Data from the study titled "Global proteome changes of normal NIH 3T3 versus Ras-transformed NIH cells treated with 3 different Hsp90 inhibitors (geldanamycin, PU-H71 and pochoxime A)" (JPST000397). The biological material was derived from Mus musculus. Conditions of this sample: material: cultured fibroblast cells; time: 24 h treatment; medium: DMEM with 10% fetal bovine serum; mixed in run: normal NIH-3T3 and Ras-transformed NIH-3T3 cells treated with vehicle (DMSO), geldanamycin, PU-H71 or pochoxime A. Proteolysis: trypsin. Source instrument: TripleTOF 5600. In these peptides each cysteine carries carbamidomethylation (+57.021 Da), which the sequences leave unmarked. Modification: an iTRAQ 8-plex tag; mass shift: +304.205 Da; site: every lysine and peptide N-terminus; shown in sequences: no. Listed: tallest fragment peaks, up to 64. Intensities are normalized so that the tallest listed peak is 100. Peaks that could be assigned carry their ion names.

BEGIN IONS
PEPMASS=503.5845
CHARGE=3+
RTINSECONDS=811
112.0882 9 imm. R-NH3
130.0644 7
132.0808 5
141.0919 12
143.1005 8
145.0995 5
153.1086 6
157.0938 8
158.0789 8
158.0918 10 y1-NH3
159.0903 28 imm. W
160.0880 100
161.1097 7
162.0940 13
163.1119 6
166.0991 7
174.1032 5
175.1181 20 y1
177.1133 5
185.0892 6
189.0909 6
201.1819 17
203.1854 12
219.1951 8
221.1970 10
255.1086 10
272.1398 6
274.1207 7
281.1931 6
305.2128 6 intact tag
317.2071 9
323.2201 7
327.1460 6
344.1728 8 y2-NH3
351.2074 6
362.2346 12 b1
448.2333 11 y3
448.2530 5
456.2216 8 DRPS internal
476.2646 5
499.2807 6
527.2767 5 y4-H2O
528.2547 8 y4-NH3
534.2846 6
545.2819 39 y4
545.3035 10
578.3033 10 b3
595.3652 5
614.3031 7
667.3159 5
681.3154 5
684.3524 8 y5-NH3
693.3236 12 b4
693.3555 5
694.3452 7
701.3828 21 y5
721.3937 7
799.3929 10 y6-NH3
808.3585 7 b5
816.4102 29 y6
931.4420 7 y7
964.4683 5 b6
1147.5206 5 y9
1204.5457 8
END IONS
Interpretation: GTDDDRPSWR (confidence 99%)
Modifications: only the fixed ones; Monoisotopic mass: 1507.7322 Da; Precursor mass error: -0.4 ppm; Intensity explained: 41%; Source protein: Eukaryotic translation initiation factor 3 subunit A (Eif3a, P23116); Observed mass: 1507.732 Da; Residues whose order the peaks leave open: T2-D3, S8-W9